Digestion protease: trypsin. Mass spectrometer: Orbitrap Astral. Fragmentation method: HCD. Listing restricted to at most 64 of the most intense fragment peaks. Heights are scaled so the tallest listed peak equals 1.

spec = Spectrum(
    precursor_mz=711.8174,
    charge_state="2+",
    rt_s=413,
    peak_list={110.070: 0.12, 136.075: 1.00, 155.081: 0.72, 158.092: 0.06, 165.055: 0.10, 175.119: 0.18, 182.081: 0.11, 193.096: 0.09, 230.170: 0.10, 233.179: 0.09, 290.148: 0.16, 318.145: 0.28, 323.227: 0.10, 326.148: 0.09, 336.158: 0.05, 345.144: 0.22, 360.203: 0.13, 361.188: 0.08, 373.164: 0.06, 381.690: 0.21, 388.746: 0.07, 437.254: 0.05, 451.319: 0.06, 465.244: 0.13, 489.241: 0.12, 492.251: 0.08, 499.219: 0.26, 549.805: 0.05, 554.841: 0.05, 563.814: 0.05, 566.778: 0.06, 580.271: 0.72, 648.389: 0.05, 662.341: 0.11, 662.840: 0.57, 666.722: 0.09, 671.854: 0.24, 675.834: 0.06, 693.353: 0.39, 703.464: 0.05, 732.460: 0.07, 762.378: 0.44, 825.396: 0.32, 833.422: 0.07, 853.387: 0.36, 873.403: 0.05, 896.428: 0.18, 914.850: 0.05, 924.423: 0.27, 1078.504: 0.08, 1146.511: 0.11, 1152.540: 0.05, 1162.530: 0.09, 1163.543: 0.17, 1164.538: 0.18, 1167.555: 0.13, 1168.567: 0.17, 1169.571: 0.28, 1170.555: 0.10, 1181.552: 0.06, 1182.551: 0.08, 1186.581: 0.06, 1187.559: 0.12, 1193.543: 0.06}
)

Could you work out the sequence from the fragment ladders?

Precursor m/z 711.8174, charge 2+, neutral mass 1421.620 Da.

With water plus a proton (19.018) as the starting point, the y ladder from the C-terminus reads:
y1 182.081: +163.063 = Y
y2 345.144: +163.063 = Y
y4 499.219: +154.075 = perhaps G + P (order unknown)
From the last y ion to the whole peptide (MH+): 923.41 = residues not identified by this step

b ladder, starting at 1.007 for a proton, read from the N-terminus:
b1 465.244: +464.237 = C(+57.02) with the terminal +304.21
b2 580.271: +115.027 = D
b3 693.353: +113.082 = L/I
b4 853.387: +160.034 = C(+57.02)
b5 924.423: +71.036 = A
b7 1078.504: +154.081 = perhaps G + P (order unknown)
Delta mass, final b ion to full peptide (MH+ minus water): 326.11 = perhaps Y + Y

These steps get as far as (tmtpro)-C(cam)DLC(cam)A[gap 154.081]YY, leaving the gaps open. Mass does not tell L from I, so L stands for either.

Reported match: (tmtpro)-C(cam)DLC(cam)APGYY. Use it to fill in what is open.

PG accounts for the 154.081 gap (calc. 154.074).
Whole peptide: calculated 1421.628 Da, measured 1421.620.

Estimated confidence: 99%
Assignments: 136.075 immonium Y | 580.271 b2 | 693.353 b3 | 853.387 b4 | 825.396 a4 | 318.145 PGY internal | 924.423 b5 | 499.219 y4 | 345.144 y2 | 896.428 a5 | 465.244 b1 | 182.081 y1 | 1078.504 b7 | 437.254 a1